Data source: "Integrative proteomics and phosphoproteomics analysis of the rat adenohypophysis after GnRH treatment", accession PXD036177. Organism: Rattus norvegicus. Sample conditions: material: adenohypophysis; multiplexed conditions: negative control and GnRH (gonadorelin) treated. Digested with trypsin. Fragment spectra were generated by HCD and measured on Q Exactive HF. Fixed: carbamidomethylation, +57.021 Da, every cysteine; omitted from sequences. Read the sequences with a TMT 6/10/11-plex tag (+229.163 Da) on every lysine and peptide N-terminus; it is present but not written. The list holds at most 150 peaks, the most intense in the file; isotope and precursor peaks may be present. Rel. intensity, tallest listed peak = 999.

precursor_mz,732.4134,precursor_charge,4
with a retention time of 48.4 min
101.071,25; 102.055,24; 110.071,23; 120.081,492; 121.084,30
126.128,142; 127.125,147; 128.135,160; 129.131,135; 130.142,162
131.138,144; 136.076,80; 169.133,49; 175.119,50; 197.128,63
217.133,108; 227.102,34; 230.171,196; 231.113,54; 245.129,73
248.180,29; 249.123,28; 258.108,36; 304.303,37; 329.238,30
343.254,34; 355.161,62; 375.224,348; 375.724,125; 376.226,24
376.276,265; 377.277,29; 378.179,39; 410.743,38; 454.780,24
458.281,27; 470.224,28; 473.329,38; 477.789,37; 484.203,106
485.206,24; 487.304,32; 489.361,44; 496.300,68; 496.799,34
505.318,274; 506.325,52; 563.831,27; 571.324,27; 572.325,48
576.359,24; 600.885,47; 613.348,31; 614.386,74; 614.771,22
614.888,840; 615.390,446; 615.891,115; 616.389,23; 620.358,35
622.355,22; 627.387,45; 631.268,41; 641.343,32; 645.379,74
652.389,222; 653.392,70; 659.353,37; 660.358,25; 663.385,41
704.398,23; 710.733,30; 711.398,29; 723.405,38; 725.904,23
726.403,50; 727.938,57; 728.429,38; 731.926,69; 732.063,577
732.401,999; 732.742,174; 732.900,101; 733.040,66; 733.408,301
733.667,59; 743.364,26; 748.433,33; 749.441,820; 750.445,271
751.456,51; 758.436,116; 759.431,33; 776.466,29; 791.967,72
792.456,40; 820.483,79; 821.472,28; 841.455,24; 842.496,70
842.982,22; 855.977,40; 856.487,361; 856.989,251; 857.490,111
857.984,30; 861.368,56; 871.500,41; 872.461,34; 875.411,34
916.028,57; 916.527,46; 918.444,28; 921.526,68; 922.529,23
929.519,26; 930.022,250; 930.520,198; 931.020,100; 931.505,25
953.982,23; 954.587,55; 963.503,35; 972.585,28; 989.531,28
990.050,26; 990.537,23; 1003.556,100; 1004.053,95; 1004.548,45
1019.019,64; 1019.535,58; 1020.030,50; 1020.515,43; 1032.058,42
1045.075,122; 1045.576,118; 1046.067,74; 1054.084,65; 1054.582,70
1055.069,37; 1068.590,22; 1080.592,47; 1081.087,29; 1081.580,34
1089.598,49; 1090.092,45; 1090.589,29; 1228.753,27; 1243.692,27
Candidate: VNESVIKPEQEFFTAPFEK
How sure: almost certain, 99%
Mods: only the fixed ones | Molecular formula: C128[13C]12H215N26[15N]3O38 | Theoretical neutral mass: 2925.6096 Da | Explained intensity: 63% | Cleavages seen: 15 of 18 | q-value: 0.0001 | Precursor neutral mass: 2925.624 Da
Annotated peaks: 101.071 Imm-Q, 102.055 Imm-E, 120.081 Imm-F, 121.084 Imm-F+i, 126.128 reporter ion, 127.125 reporter ion, 128.135 reporter ion, 129.131 reporter ion, 130.142 reporter ion, 131.138 reporter ion, 217.133 internal-PF-CO, 227.102 internal-PE, 230.171 whole tag, 231.113 internal-FT-H2O, 245.129 internal-PF, 249.123 internal-FT, 258.108 internal-EQ, 329.238 b1, 355.161 internal-PEQ, 375.224 y4(2+), 375.724 y4(2+)+i, 376.226 y4(2+)+2i, 376.276 y1, 377.277 y1+i, 410.743 y5(2+), 484.203 internal-PEQE, 485.206 internal-PEQE+i, 487.304 y2-H2O, 505.318 y2, 506.325 y2+i, 572.325 b3, 614.888 b7(2+), 615.390 b7(2+)+i, 615.891 b7(2+)+2i, 616.389 b7(2+)+3i, 641.343 b4-H2O, 652.389 y3, 653.392 y3+i, 659.353 b4, 660.358 b4+i, 727.938 b9(2+), 749.441 y4, 750.445 y4+i, 791.967 b10(2+), 820.483 y5, 856.487 b11(2+), 856.989 b11(2+)+i, 857.490 b11(2+)+2i, 871.500 b6, 921.526 y6, 922.529 y6+i, 930.022 b12(2+), 930.520 b12(2+)+i, 931.020 b12(2+)+2i, 1003.556 b13(2+), 1004.053 b13(2+)+i, 1004.548 b13(2+)+2i, 1045.075 b14-H2O(2+), 1045.576 b14-H2O(2+)+i, 1054.084 b14(2+), 1054.582 b14(2+)+i, 1068.590 y7, 1080.592 b15-H2O(2+), 1081.087 b15-H2O(2+)+i, 1081.580 b15-H2O(2+)+2i, 1089.598 b15(2+), 1090.092 b15(2+)+i, 1090.589 b15(2+)+2i